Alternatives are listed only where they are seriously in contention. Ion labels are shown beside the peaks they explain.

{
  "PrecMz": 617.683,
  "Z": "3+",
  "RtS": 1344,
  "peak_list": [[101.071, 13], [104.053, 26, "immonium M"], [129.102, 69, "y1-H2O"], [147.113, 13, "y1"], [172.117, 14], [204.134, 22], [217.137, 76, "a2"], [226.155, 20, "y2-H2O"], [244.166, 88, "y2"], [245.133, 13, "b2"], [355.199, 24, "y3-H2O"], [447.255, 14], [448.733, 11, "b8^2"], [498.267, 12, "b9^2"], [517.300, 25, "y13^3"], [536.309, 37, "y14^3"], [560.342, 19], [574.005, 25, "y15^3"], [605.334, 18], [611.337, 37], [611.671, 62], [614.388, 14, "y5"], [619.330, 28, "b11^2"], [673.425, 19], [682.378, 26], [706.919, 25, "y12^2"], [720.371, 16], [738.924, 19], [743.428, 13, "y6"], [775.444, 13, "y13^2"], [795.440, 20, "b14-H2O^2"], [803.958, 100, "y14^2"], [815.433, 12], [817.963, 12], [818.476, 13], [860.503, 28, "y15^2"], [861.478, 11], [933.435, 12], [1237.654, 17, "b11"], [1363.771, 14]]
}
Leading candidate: MLGHGRPFVIEIKEPK (secure)
Formula: C85H139N23O21S
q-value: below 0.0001
Source protein: tRNA pseudouridine synthase Pus10 (pus10, Q6M124)
Taxon: Methanococcus maripaludis

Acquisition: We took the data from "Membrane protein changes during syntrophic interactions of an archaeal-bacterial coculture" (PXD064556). The study's record names Nitratidesulfovibrio vulgaris str. Hildenborough and Methanococcus maripaludis S2. Sample details: treatment: monoculture; material: whole cells; medium: CCMA medium, anaerobic, 37 °C; time: stationary phase. Proteolysis: trypsin. Acquisition details: instrument Orbitrap Exploris 480, fragmentation HCD.